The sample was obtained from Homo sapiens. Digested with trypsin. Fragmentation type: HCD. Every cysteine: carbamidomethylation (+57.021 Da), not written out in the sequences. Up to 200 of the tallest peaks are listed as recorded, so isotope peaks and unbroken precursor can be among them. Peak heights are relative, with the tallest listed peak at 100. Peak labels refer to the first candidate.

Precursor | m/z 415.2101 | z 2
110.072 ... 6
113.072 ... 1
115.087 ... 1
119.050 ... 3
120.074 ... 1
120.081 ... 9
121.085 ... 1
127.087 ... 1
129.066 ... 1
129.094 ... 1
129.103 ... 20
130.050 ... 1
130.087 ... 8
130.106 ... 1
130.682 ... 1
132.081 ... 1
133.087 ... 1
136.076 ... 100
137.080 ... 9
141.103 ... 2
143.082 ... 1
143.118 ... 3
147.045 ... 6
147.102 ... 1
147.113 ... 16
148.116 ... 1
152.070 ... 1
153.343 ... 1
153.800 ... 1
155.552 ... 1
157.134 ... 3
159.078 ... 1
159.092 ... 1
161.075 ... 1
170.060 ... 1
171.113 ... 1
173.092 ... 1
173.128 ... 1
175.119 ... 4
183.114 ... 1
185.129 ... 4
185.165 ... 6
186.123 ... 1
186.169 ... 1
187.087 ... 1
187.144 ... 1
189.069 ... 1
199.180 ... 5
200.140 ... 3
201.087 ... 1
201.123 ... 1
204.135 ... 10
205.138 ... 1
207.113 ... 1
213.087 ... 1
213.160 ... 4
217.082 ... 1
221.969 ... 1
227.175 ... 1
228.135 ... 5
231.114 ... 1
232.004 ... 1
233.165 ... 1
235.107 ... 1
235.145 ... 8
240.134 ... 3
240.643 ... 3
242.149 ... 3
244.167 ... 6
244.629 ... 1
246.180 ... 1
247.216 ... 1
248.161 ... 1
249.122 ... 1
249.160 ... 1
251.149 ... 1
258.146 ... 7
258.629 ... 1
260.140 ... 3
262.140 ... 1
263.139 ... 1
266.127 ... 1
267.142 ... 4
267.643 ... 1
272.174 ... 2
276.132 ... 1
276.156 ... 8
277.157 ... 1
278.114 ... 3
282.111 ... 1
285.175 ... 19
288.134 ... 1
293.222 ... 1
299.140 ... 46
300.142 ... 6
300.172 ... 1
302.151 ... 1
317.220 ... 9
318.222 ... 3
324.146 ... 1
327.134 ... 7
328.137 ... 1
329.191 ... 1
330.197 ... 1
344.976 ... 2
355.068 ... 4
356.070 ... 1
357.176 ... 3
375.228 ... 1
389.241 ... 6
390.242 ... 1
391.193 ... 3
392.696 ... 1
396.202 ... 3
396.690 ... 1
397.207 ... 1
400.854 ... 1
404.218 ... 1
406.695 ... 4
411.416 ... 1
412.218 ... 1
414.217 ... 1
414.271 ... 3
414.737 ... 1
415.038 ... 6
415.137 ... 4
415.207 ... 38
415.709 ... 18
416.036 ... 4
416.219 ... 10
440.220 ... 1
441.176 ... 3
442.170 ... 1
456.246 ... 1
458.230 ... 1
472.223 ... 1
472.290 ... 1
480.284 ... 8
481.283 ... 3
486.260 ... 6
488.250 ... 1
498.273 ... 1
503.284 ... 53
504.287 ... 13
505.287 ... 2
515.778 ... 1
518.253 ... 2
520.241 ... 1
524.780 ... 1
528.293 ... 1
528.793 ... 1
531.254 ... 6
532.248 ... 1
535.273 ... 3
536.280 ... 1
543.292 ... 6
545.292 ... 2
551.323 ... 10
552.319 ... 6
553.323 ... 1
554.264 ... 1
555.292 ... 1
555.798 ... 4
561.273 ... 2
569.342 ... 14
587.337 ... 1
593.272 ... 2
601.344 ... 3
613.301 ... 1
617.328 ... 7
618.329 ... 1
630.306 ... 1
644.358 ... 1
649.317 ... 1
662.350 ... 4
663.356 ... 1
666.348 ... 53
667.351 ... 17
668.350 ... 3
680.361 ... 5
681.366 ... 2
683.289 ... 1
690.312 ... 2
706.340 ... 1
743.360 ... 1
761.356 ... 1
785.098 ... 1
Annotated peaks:
ion	m/z
y(1)-H2O	129.10
y(1)-NH3	130.09
y(1)-H2O isotope	130.11
Y immonium	136.08
Y immonium isotope	137.08
y(1)	147.11
y(1) isotope	148.12
int NL-CO	200.14
int NL	228.14
y(2)-H2O	258.15
y(2)	276.16
y(2) isotope	277.16
int YN	278.11
a(2)	299.14
a(2) isotope	300.14
b(2)	327.13
b(2) isotope	328.14
int NLE	357.18
y(3)	389.24
y(3) isotope	390.24
parent-NH3(2+)	406.70
parent(2+)	415.21
parent(2+) isotope	415.71
b(3)	441.18
y(4)-NH3	486.26
y(4)	503.28
y(4) isotope	504.29
y(4) 2nd isotope	505.29
int YNLE	520.24
b(4)	554.26
y(5)-NH3	649.32
y(5)	666.35
y(5) isotope	667.35
y(5) 2nd isotope	668.35
Ranking:
* YYNLEK - 0.98
Modifications: none
Precursor mass error: +4.7 ppm
Explained intensity: 58%
Taxon: Homo sapiens
Stretches of unproven order: none